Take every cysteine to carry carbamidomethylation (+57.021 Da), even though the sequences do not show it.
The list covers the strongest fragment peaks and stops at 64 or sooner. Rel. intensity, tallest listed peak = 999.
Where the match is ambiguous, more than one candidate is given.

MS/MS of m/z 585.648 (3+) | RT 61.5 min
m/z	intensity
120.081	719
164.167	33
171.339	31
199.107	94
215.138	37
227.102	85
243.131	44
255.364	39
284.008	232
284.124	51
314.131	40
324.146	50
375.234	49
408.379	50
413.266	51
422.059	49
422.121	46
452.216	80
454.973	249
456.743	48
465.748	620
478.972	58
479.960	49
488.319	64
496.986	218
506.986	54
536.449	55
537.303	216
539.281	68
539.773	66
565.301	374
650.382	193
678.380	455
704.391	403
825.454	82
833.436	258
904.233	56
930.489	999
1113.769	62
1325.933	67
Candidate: PEGPALLFPESELSIR
Match confidence: near certain
Lower-ranked matches: none
Modifications: none
Molecular formula: C80H127N19O25
Bonds covered: 10 of 15
Protein match: Zinc transporter ZIP11 (SLC39A11, Q8N1S5)
Location: 127-142
Organism: Homo sapiens
Assigned peaks: 120.081 [immonium F], 199.107 [a2], 215.138 [int. EL-CO], 227.102 [b2], 243.131 [int. EL], 284.124 [b3], 375.234 [y3], 452.216 [b5], 456.743 [y8-H2O^2+], 465.748 [y8^2+], 488.319 [y4], 537.303 [a6], 539.281 [y9^2+], 565.301 [b6], 650.382 [a7], 678.380 [b7], 704.391 [y6], 825.454 [b8], 833.436 [y7], 930.489 [y8]

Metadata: The sample comes from Homo sapiens. Fragmented using HCD.